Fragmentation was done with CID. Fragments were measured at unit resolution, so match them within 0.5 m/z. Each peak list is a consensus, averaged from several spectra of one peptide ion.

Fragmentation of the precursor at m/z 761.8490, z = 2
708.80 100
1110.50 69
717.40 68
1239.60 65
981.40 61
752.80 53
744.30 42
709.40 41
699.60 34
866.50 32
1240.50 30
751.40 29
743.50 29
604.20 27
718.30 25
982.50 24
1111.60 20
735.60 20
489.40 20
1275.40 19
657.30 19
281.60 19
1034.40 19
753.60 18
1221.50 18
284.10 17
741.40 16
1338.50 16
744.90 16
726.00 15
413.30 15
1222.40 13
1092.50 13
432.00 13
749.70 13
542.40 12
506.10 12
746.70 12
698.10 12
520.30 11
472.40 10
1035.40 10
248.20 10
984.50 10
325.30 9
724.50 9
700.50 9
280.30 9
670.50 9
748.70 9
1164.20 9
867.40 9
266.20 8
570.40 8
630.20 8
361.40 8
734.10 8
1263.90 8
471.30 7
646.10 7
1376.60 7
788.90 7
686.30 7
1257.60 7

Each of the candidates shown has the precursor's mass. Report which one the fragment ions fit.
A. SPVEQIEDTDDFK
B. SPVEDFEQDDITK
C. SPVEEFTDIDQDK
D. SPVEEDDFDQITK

D, peptide SPVEEDDFDQITK. Matched b and y ions per candidate: 8 for A, 10 for B, 9 for C and 18 for D.

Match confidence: 99%
Matched peaks:
y2: 248.20
y3: 361.40
y4: 489.40
y5: 604.20
y6: 751.40
y7: 866.50
y8: 981.40
y9: 1110.50
y10: 1239.60
y11: 1338.50
b3: 284.10
b4: 413.30
b5: 542.40
b6: 657.30
b9: 1034.40
b11: 1275.40
b12: 1376.60
y4-H2O: 471.30
y9-H2O: 1092.50
y10-H2O: 1221.50
y12-H2O^2: 709.40
b3-H2O: 266.20
b11-H2O: 1257.60
precursor-H2O^2: 752.80
y7 iso1: 867.40
y8 iso1: 982.50
b9 iso1: 1035.40
y9 iso1: 1111.60
y10-H2O iso1: 1222.40
y10 iso1: 1240.50